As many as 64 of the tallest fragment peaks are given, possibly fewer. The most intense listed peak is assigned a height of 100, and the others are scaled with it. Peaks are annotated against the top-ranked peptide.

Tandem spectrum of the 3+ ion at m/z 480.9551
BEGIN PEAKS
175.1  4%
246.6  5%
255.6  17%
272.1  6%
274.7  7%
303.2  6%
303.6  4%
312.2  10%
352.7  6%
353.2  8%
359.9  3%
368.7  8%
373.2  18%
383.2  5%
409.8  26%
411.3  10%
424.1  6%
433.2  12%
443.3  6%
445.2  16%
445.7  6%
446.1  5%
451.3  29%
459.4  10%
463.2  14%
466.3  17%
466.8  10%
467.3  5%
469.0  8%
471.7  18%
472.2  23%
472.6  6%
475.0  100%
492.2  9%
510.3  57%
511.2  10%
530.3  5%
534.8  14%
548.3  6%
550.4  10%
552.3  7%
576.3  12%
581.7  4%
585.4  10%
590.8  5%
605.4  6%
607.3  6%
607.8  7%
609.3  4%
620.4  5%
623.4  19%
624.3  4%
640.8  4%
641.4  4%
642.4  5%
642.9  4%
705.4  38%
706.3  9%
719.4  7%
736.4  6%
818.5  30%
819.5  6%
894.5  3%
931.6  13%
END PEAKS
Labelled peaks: [(175.1, "y1 +R"), (272.1, "y2 +P"), (373.2, "y3 +T"), (510.3, "y4 +H"), (255.6, "y4 2+"), (623.4, "y5 +L"), (312.2, "y5 2+"), (736.4, "y6 +L"), (368.7, "y6 2+"), (433.2, "y7 2+ +E"), (576.3, "b3 +(+304.21)-ATV"), (705.4, "b4 +E"), (818.5, "b5 +L"), (409.8, "b5 2+"), (931.6, "b6 +L"), (466.3, "b6 2+"), (534.8, "b7 2+ +H"), (585.4, "b8 2+ +T"), (492.2, "y4-H2O"), (719.4, "y6-NH3"), (548.3, "a3"), (475.0, "parent-H2O 3+"), (511.2, "y4 13C"), (624.3, "y5 13C"), (706.3, "b4 13C"), (819.5, "b5 13C")]
Peptide: (+304.21)-ATVELLHTPR
Confidence: secure, 99%
Precursor mass error: +0.9 ppm
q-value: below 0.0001
Organism: Streptomyces formicae
Observed mass: 1439.843 Da
Order not shown by the fragments: A1-V3

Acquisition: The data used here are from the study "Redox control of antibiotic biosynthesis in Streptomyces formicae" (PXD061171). The sample was prepared from Streptomyces formicae. The sample: material: whole-cell biomass; medium: SFM agar; time: 5 days growth. The digestion used trypsin. The spectra come from Orbitrap Eclipse, and fragmentation was by CID. Expect fragment mass errors of up to 0.5 m/z.